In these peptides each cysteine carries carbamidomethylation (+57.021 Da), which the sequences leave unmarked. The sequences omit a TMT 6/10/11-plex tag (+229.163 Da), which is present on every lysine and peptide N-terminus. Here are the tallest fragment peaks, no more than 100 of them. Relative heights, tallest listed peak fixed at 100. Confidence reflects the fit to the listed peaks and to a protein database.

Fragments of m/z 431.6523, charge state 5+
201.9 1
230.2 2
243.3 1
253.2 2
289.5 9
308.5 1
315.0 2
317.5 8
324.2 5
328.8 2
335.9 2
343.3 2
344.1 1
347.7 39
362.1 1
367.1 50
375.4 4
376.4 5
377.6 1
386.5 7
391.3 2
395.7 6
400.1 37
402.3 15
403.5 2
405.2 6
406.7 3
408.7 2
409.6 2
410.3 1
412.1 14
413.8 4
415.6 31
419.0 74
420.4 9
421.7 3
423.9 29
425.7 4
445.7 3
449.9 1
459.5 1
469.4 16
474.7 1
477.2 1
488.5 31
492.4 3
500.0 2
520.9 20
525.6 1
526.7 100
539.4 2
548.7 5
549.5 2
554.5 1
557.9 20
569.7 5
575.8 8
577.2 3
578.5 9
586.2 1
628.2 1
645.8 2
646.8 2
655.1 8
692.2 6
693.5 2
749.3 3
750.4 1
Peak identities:
- 376.4: y1 +K
- 423.9: y3^2 +IK
- 578.5: y6^2 +DGH
- 469.4: y8^3 +IH
- 488.5: y9^3 +G
- 526.7: y10^3 +D
- 317.5: b1 +S
- 557.9: b8^2
- 655.1: b10^2 +GH
- 402.3: a2
- 289.5: b3^2 or a1
- 520.9: y5^2 or y10-H2O^3
- 377.6: y1+i
First choice: SIM[Oxidation]DGIHDGHIKK (prob. 0.99)
Precursor mass error: +0.7 ppm | Share of listed intensity explained: 42% | Bonds covered: 8 of 12 | Source protein: Fatty acid synthase subunit beta (FAS1, P07149) | Protein positions: 1072-1084 | Stretches of unproven order: I2-M3, I6-H7, G9-H10, I11-K12

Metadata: The sample was prepared from Saccharomyces cerevisiae. Sample details: run type: fraction series; method: TMT 2-plex, multinotch SPS-MS3, Orbitrap Fusion; fraction: fraction 1. Expect fragment mass errors of up to 0.5 m/z.